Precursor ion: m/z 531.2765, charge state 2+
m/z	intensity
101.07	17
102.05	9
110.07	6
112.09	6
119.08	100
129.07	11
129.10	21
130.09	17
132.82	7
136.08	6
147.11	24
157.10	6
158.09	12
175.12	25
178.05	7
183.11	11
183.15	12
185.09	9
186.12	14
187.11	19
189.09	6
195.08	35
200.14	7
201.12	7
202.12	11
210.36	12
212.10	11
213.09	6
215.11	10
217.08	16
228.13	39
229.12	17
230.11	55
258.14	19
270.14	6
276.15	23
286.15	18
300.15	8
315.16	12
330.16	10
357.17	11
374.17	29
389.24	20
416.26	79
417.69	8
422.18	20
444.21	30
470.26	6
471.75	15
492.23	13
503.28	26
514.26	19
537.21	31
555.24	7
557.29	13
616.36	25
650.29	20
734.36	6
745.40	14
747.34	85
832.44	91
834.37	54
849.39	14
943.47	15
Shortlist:
* TQSELNIEK: 0.99
Modified residues: none
Error: -1.5 ppm
Precursor neutral mass: 1060.538 Da
Stretches of unproven order: T1-Q2
Assigned peaks: 101.07 Q immonium, 102.05 E immonium, 129.10 y1-H2O, 130.09 y1-NH3, 147.11 y1, 202.12 a2, 212.10 b2-H2O, 213.09 b2-NH3, 230.11 b2, 258.14 y2-H2O, 276.15 y2, 330.16 int(SEL), 357.17 int(ELN), 389.24 y3, 444.21 int(SELN), 471.75 y8-H2O++, 503.28 y4, 616.36 y5, 745.40 y6, 832.44 y7, 943.47 y8-NH3

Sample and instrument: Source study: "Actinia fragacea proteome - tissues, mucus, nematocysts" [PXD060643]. Material from Actinia fragacea was analysed. Recorded for this sample: extract: SDT buffer protein extract, trypsin digest. Digestion protease: trypsin. Instrument: Q Exactive HF (fragmentation by HCD).